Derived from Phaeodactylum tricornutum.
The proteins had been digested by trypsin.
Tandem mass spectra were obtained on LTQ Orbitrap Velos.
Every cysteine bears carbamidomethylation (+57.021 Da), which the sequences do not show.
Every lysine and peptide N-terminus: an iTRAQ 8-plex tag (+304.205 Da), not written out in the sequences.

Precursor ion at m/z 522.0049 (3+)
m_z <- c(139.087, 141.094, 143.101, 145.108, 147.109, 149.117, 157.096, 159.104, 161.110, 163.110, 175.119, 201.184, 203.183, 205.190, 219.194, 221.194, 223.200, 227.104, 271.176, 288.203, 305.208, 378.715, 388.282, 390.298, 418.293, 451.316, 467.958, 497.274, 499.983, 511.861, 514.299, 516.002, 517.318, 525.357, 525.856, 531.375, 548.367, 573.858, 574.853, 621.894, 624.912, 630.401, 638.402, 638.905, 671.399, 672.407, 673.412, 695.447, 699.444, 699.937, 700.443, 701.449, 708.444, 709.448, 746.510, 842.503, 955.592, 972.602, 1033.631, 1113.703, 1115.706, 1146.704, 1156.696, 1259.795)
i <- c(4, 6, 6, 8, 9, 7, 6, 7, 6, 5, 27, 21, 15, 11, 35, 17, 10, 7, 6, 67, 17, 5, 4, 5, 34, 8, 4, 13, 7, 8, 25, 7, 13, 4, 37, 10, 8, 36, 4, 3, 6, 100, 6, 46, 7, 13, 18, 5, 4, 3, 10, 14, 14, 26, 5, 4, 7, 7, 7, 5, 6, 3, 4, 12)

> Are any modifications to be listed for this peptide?
No.

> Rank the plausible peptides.
LLSKPEIR [95%]

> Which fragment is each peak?
y(1)+ at 175.119, y(2)+ at 288.203, y(4)+ at 514.299, y(6)+ at 1033.631, y(6)++ at 517.318, y(7)+ at 1146.704, y(7)++ at 573.858, b(1)+ at 418.293, b(2)+ at 531.375, b(4)++ at 525.856, b(6)++ at 638.905, b(7)++ at 695.447, y(2)-NH3+ at 271.176, y(4)-NH3+ at 497.274, b(6)-NH3+ at 1259.795, b(6)-NH3++ at 630.401, a(1)+ at 390.298, precursor-H2O+++ at 516.002, int. PE at 227.104

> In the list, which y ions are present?
y1, y2, y4, y6 and y7.

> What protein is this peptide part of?
Translation initiation factor beta propellor-like domain-containing protein (PTTT1_LOCUS53454, A0A8J9X8R0), residues 124 to 131.

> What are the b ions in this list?
b1, b2, b4, b6 and b7.

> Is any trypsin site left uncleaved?
Zero.